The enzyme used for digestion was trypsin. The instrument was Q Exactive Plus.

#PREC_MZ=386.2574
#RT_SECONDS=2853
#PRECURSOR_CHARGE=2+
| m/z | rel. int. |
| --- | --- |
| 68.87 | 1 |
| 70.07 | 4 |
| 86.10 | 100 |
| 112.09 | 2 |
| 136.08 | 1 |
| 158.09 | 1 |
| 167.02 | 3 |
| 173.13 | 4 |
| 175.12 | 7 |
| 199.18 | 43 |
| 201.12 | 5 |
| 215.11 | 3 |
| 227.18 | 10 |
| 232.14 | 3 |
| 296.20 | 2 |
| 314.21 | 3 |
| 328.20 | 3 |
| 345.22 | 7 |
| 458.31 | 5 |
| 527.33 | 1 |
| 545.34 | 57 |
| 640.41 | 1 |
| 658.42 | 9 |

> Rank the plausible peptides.
LLSLIGR, 99%

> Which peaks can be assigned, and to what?
- y_1, 175.12
- y_2, 232.14
- y_3, 345.22
- y_4, 458.31
- y_5, 545.34
- y_6, 658.42
- b_2, 227.18
- b_3, 314.21
- y_1-NH3, 158.09
- y_2-NH3, 215.11
- y_3-NH3, 328.20
- y_5-H2O, 527.33
- y_6-H2O, 640.41
- b_3-H2O, 296.20
- a_2, 199.18
- internal-LS-CO, 173.13
- internal-LS, 201.12
- imm. L/I, 86.10
- imm. R-NH3, 112.09

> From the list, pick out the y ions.
y1, y2, y3, y4, y5 and y6.

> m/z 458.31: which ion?
Ion y_4 is the peak at m/z 458.31: the last 4 residues (LIGR), charge 1+.